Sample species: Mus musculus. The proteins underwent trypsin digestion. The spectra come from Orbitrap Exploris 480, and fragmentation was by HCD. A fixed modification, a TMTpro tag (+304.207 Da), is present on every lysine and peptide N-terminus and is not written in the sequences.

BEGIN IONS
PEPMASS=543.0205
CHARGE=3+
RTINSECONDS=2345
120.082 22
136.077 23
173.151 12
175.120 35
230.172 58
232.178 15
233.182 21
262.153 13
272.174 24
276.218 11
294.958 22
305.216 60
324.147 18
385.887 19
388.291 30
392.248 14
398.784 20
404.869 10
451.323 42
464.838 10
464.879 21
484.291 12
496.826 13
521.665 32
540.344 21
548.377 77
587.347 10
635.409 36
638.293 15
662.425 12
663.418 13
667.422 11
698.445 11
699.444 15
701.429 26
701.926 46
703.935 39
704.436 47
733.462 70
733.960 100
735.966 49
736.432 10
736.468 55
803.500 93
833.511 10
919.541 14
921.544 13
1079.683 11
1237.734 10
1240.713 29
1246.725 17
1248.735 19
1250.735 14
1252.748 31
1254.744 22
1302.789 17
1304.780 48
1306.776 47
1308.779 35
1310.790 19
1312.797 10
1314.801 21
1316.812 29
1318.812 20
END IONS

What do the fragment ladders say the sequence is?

Precursor at m/z 543.0205 and 3+, hence neutral mass 1626.040 Da.

y ladder as read from the C-terminus, with water plus a proton (19.018) as the base:
y1 451.323: +432.305 = K(+304.21)
y2 548.377: +97.054 = P
y3 635.409: +87.032 = S
y5 803.500: +168.091 = a mass that would fit A + P
Spacing between the final y ion and MH+: 823.55 = a mass that would fit K(+304.21) + S, after taking off the terminal +304.21

b ladder from the N-terminus, baseline proton = 1.007:
b1 392.248: +391.241 = S with the terminal +304.21
b(n) 1079.683: +687.435 = a gap, not read here
Mass difference, last b ion to MH+ minus H2O: 529.35 = a mass that would fit K(+304.21) + P

The complement of y 803.500 lies 432.31 from b 392.248: K(+304.21)

That gives SK[gap 168.091]SPK; these steps do not settle the rest.

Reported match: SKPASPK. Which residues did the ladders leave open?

- PA: calculated 168.090, observed 168.091
Its calculated mass is 1626.029 Da, and the precursor gives 1626.040.

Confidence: 0.98
Fragment matches:
| m/z | ion |
|---|---|
| 803.500 | y(5) |
| 548.377 | y(2) |
| 305.216 | tag ion |
| 451.323 | y(1) |
| 635.409 | y(3) |
| 540.344 | b(5)++ |
| 392.248 | b(1) |
| 496.826 | b(4)++ |
| 1079.683 | b(5) |